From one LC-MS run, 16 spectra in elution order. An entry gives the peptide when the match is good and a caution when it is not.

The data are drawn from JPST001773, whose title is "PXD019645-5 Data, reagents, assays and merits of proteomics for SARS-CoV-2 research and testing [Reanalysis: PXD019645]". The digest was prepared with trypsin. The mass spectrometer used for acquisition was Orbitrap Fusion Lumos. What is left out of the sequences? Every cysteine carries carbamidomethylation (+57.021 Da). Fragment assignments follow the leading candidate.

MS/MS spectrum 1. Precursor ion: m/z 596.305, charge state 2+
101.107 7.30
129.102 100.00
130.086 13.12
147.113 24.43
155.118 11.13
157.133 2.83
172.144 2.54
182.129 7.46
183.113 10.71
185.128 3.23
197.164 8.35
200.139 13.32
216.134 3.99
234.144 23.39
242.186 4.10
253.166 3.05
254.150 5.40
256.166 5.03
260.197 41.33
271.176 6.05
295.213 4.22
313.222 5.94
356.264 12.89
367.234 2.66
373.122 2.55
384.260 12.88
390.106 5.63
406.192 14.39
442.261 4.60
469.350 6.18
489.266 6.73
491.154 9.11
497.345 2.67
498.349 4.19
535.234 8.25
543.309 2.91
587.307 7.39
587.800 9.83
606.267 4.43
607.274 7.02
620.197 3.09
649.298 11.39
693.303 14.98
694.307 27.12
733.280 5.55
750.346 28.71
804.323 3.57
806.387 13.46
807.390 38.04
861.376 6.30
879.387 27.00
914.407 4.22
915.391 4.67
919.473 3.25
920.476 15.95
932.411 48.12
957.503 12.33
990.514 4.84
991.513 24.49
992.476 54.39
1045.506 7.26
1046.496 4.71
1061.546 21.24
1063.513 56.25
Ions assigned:
y1 147.113
y2 260.197
y5 489.266
y6 649.298
y7 750.346
y8 879.387
y9 992.476
y10 1063.513
b2 200.139
b3 313.222
b4 442.261
b5 543.309
b9 932.411
b10 1045.506
y1-H2O 129.102
y1-NH3 130.086
y2-H2O 242.186
y8-H2O 861.376
y10-NH3 1046.496
b2-H2O 182.129
b2-NH3 183.113
b3-H2O 295.213
b9-H2O 914.407
b9-NH3 915.391
a1 101.107
a2 172.144
prec-H2O^2+ 587.307
prec-NH3^2+ 587.800
AL-CO internal 157.133
AL internal 185.128
CGGD internal 390.106
Leading candidate: KALETCGGDLK - 99%
Theoretical neutral mass: 1190.5965 Da | Bond coverage: 8 of 10

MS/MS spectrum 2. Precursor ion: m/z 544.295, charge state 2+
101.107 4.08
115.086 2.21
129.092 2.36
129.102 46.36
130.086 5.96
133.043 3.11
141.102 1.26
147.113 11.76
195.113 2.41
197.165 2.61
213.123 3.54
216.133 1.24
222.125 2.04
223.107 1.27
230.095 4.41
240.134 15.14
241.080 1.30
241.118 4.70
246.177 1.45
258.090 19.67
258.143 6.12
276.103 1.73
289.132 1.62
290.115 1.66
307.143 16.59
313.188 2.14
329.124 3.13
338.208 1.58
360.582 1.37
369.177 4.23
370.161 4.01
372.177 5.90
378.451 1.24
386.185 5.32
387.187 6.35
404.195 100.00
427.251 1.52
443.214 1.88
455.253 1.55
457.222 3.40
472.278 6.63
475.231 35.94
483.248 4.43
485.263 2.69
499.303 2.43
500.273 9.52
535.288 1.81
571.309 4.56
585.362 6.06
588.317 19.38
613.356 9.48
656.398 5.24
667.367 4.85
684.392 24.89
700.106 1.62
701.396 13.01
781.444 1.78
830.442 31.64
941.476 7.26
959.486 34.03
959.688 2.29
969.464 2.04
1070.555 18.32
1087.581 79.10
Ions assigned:
y1 147.113
y2 307.143
y3 404.195
y4 475.231
y5 588.317
y6 701.396
y7 830.442
y8 959.486
b2 258.143
b3 387.187
b4 500.273
b5 613.356
b6 684.392
b7 781.444
b8 941.476
y1-H2O 129.102
y1-NH3 130.086
y2-H2O 289.132
y2-NH3 290.115
y3-H2O 386.185
y4-H2O 457.222
b2-H2O 240.134
b2-NH3 241.118
b3-H2O 369.177
b3-NH3 370.161
b4-NH3 483.248
b6-NH3 667.367
a1 101.107
a4 472.278
a5 585.362
a6 656.398
prec-H2O^2+ 535.288
prec 1087.581
PC-CO internal 230.095
PC internal 258.090
EEI internal 372.177
EEII internal 485.263
immonium C(cam) 133.043
Leading candidate: KEEIIAPCK - 99%
Theoretical neutral mass: 1086.5743 Da | Bond coverage: 8 of 8

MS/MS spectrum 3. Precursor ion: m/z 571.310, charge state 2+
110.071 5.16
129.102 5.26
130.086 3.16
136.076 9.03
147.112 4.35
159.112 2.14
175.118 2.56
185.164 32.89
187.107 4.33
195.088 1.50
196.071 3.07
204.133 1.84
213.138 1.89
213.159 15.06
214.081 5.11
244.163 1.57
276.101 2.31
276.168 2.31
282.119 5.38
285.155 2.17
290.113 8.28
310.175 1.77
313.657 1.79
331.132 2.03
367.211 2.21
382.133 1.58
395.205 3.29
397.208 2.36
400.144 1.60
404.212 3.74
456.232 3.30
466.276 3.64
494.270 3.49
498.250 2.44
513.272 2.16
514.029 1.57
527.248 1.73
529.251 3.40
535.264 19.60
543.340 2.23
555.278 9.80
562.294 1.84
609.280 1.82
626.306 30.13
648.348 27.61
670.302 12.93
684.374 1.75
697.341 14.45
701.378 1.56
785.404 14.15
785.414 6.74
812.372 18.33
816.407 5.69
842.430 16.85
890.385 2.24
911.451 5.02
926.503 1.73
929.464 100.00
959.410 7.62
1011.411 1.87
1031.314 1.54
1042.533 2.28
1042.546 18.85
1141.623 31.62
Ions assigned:
y1 175.118
y2 276.168
y4 535.264
y5 648.348
y6 785.404
y7 842.430
y8 929.464
y9 1042.546
b2 213.159
b5 494.270
y8-H2O 911.451
y8-H2O^2+ 456.232
a2 185.164
a5 466.276
GH internal 195.088
SGH internal 282.119
LSGH internal 395.205
immonium H 110.071
Leading candidate: VLSGHLMQTR - 99%
Theoretical neutral mass: 1140.6074 Da | Bond coverage: 8 of 9

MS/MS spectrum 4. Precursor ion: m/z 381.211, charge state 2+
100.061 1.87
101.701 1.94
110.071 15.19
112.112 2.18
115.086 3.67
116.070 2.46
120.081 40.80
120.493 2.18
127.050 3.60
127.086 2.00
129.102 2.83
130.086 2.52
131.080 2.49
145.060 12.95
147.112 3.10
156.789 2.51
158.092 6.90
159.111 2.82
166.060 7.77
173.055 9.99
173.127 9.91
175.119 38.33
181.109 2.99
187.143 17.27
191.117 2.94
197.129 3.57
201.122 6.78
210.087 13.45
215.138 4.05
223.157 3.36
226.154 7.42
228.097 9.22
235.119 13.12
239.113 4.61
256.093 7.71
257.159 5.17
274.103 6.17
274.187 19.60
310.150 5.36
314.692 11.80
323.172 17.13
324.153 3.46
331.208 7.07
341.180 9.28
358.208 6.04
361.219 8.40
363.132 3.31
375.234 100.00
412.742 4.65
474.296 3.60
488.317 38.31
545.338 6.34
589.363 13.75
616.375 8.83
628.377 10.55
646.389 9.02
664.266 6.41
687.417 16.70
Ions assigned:
y1 175.119
y2 274.187
y3 375.234
y4 488.317
y5 589.363
y6 646.389
b2 173.055
b3 274.103
y1-NH3 158.092
y2-NH3 257.159
y3-NH3 358.208
y6-H2O 628.377
y6-H2O^2+ 314.692
b3-H2O 256.093
a2 145.060
TV-CO internal 173.127
TI-CO internal 187.143
TI-H2O internal 197.129
TV internal 201.122
TI internal 215.138
Leading candidate: DGTITVR - 99%
Theoretical neutral mass: 760.4079 Da | Bond coverage: 6 of 6

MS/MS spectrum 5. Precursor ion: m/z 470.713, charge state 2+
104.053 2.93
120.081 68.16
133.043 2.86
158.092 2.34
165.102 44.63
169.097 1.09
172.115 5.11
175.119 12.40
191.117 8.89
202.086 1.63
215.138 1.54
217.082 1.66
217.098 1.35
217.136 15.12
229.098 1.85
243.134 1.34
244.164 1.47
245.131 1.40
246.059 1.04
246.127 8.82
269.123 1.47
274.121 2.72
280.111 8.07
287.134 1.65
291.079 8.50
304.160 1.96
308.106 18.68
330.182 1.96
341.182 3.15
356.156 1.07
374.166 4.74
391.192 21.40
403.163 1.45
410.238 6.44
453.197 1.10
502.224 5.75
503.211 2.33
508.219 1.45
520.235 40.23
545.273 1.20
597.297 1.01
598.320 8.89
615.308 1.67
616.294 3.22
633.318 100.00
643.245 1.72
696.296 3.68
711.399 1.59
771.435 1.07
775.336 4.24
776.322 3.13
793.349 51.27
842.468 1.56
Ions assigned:
y1 175.119
y2 304.160
y3 391.192
y4 520.235
y5 633.318
y6 793.349
b2 308.106
y1-NH3 158.092
y2-NH3 287.134
y3-NH3 374.166
y4-H2O 502.224
y4-NH3 503.211
y5-H2O 615.308
y5-NH3 616.294
y6-H2O 775.336
y6-NH3 776.322
a2 280.111
LE-CO internal 215.138
ES internal 217.082
LE internal 243.134
CL-CO internal 246.127
CL internal 274.121
CLE internal 403.163
immonium F 120.081
immonium C(cam) 133.043
Leading candidate: FCLESER - 99%
Theoretical neutral mass: 939.4120 Da | Bond coverage: 6 of 6

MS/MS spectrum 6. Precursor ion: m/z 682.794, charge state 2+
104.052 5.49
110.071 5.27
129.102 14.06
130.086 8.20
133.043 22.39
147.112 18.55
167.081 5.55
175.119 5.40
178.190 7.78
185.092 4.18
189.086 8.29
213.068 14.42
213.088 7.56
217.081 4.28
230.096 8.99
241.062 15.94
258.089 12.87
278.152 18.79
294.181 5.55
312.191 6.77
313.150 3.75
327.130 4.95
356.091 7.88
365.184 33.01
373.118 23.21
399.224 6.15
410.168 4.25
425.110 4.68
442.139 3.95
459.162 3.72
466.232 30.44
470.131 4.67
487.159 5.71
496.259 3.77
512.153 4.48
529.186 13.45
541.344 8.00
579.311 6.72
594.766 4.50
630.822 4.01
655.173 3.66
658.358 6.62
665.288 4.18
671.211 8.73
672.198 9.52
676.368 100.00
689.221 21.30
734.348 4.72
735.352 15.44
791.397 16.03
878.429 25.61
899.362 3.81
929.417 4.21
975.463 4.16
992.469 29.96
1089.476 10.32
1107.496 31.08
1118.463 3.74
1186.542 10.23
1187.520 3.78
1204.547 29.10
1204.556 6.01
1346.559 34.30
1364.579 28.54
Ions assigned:
y1 147.112
y2 278.152
y3 365.184
y4 466.232
y5 579.311
y6 676.368
y7 791.397
y8 878.429
y9 992.469
y10 1107.496
y11 1204.556
b2 258.089
b3 373.118
b4 487.159
b6 689.221
b8 899.362
y1-H2O 129.102
y1-NH3 130.086
y6-H2O 658.358
y10-H2O 1089.476
y11-H2O 1186.542
y11-NH3 1187.520
b4-NH3 470.131
b6-H2O 671.211
b6-NH3 672.198
a1 133.043
a2 230.096
a4 459.162
prec 1364.579
PD-CO internal 185.092
TS internal 189.086
PD internal 213.088
PLT-H2O internal 294.181
PLT internal 312.191
PDN internal 327.130
PLTS internal 399.224
PDNSD internal 529.186
immonium M 104.052
Leading candidate: CPDNSDPLTSMK - 99%
Theoretical neutral mass: 1363.5748 Da | Bond coverage: 11 of 11

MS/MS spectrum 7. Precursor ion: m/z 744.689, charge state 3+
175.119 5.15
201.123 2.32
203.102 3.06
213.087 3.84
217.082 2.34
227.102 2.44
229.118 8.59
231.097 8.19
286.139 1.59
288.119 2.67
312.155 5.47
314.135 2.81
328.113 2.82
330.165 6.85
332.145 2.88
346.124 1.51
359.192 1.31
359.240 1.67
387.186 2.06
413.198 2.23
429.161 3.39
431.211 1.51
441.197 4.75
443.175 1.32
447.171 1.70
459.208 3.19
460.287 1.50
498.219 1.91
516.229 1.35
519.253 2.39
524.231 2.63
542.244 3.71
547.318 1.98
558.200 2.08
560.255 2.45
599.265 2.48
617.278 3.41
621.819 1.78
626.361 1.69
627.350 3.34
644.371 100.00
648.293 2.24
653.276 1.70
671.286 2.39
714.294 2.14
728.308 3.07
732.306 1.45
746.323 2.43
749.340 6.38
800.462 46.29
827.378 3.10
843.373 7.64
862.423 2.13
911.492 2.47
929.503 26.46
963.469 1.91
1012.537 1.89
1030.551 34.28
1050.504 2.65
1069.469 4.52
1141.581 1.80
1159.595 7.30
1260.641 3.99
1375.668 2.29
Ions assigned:
y1 175.119
y5 519.253
y6 648.293
y7 749.340
y8 862.423
y9 963.469
y10 1050.504
b7 560.255
b8 617.278
b10 843.373
b12 1069.469
b7-H2O 542.244
b8-H2O 599.265
Leading candidate: HGGPGPGGPEPELSTITEGSEAR - 90%
Theoretical neutral mass: 2231.0455 Da | Bond coverage: 11 of 22

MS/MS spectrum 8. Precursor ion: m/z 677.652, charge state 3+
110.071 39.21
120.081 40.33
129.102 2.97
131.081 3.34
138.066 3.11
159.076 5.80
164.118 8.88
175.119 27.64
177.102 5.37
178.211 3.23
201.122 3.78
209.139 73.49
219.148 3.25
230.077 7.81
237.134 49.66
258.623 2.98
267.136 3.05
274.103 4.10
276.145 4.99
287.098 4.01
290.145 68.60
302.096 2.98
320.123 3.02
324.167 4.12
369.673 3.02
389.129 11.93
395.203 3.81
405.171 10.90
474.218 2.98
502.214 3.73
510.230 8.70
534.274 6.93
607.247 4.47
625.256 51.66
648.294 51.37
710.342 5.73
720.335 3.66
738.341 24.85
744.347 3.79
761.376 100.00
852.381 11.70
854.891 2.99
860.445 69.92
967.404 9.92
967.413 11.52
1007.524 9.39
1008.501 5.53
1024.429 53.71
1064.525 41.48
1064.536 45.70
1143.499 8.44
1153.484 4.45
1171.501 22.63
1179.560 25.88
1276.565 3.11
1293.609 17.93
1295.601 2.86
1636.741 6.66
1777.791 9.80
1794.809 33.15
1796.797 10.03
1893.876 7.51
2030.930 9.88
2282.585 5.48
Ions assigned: none made
Leading candidate: unidentified

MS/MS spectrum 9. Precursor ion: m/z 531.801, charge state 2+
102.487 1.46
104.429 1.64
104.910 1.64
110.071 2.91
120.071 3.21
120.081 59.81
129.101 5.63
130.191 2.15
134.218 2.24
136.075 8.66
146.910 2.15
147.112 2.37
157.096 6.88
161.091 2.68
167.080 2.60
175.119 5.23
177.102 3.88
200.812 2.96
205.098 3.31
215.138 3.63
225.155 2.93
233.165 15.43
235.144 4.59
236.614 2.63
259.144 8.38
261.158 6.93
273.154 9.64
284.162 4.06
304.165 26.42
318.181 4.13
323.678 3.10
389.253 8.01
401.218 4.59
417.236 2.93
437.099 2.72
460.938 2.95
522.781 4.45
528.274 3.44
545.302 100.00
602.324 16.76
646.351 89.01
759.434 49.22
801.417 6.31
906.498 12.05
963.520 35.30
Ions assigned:
y1 175.119
y5 545.302
y5^2+ 273.154
y6 646.351
y6^2+ 323.678
y7 759.434
y8 906.498
y9 963.520
b2 157.096
b3 304.165
y5-NH3 528.274
a2 129.101
GF-CO internal 177.102
GF internal 205.098
IT internal 215.138
FI-CO internal 233.165
FI internal 261.158
PVS internal 284.162
GFI internal 318.181
immonium F 120.081
Leading candidate: VGFITPVSSR - 99%
Theoretical neutral mass: 1061.5869 Da | Bond coverage: 6 of 9

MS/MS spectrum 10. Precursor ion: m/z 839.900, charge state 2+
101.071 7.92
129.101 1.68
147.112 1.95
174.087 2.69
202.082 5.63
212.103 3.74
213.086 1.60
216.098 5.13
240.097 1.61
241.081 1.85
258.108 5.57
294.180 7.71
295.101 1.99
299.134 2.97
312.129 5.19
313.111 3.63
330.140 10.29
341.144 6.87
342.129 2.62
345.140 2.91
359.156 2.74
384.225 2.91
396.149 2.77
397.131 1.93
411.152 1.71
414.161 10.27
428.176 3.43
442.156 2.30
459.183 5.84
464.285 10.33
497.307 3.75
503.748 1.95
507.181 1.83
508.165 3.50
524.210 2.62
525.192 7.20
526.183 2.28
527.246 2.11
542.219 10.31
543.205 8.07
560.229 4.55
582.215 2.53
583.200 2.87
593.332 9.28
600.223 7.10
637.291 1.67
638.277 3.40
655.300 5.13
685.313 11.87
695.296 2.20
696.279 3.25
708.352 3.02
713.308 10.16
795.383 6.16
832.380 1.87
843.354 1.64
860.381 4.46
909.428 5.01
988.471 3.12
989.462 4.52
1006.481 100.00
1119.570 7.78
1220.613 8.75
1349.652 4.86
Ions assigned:
y1 147.112
y2 294.180
y4 464.285
y5 593.332
y6 708.352
y7 795.383
y8 909.428
y9 1006.481
y9^2+ 503.748
y10 1119.570
y11 1220.613
y12 1349.652
b2 202.082
b3 330.140
b4 459.183
b5 560.229
y1-H2O 129.101
y9-H2O 988.471
y9-NH3 989.462
b3-H2O 312.129
b3-NH3 313.111
b4-NH3 442.156
b5-H2O 542.219
b5-NH3 543.205
b6-H2O 655.300
a2 174.087
PN internal 212.103
SQ internal 216.098
QE-H2O internal 240.097
QE internal 258.108
PNS internal 299.134
QET-H2O internal 341.144
SQE internal 345.140
QET internal 359.156
PNSD internal 414.161
PNSDEG internal 600.223
immonium Q 101.071
Leading candidate: NSQETIPNSDEGIFK - 99%
Theoretical neutral mass: 1677.7846 Da | Bond coverage: 12 of 14

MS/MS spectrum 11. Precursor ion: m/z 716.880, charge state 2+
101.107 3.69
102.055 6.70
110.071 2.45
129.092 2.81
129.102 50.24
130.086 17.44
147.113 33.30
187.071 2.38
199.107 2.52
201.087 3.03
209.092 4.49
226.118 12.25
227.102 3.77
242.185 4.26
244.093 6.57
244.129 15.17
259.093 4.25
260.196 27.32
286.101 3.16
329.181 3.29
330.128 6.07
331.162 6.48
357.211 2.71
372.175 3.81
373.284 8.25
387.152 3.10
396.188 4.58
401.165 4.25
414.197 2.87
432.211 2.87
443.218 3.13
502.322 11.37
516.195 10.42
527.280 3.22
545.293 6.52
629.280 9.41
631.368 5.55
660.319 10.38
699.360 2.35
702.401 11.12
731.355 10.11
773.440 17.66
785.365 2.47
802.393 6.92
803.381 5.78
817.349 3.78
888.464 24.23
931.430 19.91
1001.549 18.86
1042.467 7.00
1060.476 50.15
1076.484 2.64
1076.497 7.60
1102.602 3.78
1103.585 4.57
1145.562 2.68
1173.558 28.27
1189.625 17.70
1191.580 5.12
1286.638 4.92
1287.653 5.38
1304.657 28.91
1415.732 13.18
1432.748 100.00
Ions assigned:
y1 147.113
y2 260.196
y3 373.284
y4 502.322
y5 631.368
y6 702.401
y7 773.440
y8 888.464
y9 1001.549
y10 1102.602
y11 1189.625
y12 1304.657
b2 244.129
b3 331.162
b4 432.211
b5 545.293
b6 660.319
b7 731.355
b8 802.393
b9 931.430
b10 1060.476
b11 1173.558
b12 1286.638
y1-H2O 129.102
y1-NH3 130.086
y2-H2O 242.185
b2-H2O 226.118
b2-NH3 227.102
b4-H2O 414.197
b5-H2O 527.280
b8-NH3 785.365
b10-H2O 1042.467
a1 101.107
a11 1145.562
prec 1432.748
DA internal 187.071
AE internal 201.087
EE internal 259.093
AEE internal 330.128
EEI internal 372.175
DAAE internal 387.152
AAEE internal 401.165
immonium E 102.055
Leading candidate: KDSTLDAAEEIIK - 99%
Theoretical neutral mass: 1431.7457 Da | Bond coverage: 12 of 12

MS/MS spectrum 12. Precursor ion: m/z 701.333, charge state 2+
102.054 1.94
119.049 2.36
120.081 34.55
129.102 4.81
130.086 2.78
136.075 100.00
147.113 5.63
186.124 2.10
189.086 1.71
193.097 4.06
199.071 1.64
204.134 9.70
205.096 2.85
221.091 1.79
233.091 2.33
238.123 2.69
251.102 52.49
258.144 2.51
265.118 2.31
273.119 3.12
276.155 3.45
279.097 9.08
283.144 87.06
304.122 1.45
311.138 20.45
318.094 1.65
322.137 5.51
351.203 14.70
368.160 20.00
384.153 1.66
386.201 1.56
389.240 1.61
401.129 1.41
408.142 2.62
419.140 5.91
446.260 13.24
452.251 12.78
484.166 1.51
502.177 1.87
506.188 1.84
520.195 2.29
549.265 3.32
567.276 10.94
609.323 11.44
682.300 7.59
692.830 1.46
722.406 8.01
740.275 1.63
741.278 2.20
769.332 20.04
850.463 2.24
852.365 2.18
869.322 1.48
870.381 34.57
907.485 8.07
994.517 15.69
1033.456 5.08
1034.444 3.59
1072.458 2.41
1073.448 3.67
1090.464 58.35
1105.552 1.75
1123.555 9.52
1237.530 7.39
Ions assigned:
y1 147.113
y2 276.155
y3 389.240
y4 446.260
y5 609.323
y6 722.406
y7 850.463
y8 907.485
y9 994.517
y10 1123.555
b2 279.097
b3 408.142
y1-H2O 129.102
y1-NH3 130.086
y2-H2O 258.144
y10-H2O 1105.552
b11-H2O 1237.530
a2 251.102
SGQ internal 273.119
SGQL internal 386.201
immonium E 102.054
immonium Y 136.075
Leading candidate: DYESGQLYGLEK - 99%
Theoretical neutral mass: 1400.6460 Da | Bond coverage: 10 of 11

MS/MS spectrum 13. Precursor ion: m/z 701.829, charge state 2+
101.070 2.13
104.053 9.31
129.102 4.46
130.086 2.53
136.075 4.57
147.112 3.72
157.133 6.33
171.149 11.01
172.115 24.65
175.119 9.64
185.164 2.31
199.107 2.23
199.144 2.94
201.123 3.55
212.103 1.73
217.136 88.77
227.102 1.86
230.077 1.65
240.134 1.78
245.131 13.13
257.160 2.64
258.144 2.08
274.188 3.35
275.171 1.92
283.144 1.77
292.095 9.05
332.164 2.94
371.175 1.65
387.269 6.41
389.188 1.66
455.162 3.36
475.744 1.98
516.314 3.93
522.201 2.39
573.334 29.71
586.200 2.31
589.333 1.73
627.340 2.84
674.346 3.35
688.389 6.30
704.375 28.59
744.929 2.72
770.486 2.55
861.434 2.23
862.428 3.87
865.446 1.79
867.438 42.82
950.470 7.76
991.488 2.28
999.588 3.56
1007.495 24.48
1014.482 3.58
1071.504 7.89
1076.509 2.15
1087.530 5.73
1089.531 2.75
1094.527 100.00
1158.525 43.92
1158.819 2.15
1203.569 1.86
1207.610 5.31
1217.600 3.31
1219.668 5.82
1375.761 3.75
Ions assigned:
y1 175.119
y2 274.188
y3 387.269
y4 516.314
y5 573.334
y6 704.375
y7 867.438
y8 1014.482
y9 1071.504
y10 1158.525
b2 245.131
b3 332.164
b4 389.188
y2-NH3 257.160
y8-CH4SO 950.470
y9-CH4SO 1007.495
y10-CH4SO 1094.527
y11-CH4SO 1207.610
b4-H2O 371.175
a2 217.136
IS internal 201.123
ISG-H2O internal 240.134
ISG internal 258.144
SGM(ox) internal 292.095
SGM(ox)Y internal 455.162
immonium M 104.053
immonium Y 136.075
Leading candidate: MISGM(ox)YMGELVR - 99%
Theoretical neutral mass: 1401.6455 Da | Bond coverage: 10 of 11

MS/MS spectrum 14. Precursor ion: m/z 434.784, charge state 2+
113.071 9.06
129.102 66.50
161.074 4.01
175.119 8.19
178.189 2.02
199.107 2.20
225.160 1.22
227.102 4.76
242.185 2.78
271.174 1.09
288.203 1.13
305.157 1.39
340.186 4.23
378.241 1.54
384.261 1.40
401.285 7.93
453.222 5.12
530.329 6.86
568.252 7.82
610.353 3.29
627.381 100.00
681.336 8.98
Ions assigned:
y1 175.119
y2 288.203
y3 401.285
y4 530.329
y5 627.381
b2 242.185
y2-NH3 271.174
y3-NH3 384.261
y5-NH3 610.353
b2-NH3 225.160
PE-CO internal 199.107
PE internal 227.102
LPE internal 340.186
Leading candidate: KLPELLR - 90% or KLPIELR - 5%
More than one peptide fits the precursor and some of the fragments.
Theoretical neutral mass: 867.5542 Da | Bond coverage: 5 of 6

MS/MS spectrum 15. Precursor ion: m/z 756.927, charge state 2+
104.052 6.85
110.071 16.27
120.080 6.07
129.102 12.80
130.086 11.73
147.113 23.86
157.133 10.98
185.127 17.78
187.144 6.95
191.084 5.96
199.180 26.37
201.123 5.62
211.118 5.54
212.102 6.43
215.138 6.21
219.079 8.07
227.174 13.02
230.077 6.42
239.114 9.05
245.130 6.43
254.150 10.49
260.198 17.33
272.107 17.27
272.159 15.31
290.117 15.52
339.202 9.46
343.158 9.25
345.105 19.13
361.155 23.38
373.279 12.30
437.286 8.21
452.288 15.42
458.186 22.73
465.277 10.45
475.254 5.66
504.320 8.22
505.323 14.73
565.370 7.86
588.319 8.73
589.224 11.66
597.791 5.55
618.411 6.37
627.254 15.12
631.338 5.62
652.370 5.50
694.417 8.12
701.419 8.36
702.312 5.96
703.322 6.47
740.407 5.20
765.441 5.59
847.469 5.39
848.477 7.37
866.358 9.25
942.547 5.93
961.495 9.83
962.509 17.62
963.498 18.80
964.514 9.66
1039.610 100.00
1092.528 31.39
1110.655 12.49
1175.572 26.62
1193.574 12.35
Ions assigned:
y1 147.113
y4 475.254
y6 701.419
y9 942.547
y10 1039.610
y11 1110.655
b2 185.127
b3 272.159
y1-H2O 129.102
y1-NH3 130.086
b3-H2O 254.150
a2 157.133
ASM-H2O internal 272.107
ASM internal 290.117
PGAL internal 339.202
ASMA internal 361.155
PGALL internal 452.288
PGALLL internal 565.370
immonium M 104.052
Leading candidate: IASMAPGALLLEAQK - 99%
Theoretical neutral mass: 1511.8382 Da | Bond coverage: 8 of 14

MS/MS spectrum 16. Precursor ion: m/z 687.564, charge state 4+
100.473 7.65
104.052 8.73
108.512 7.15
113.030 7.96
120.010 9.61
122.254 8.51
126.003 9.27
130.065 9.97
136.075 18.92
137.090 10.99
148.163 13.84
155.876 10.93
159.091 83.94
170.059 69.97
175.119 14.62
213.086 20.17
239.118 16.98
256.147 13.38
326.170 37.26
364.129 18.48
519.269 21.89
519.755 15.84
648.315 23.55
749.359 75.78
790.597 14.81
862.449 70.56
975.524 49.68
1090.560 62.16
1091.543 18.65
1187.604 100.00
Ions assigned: none made
Leading candidate: unknown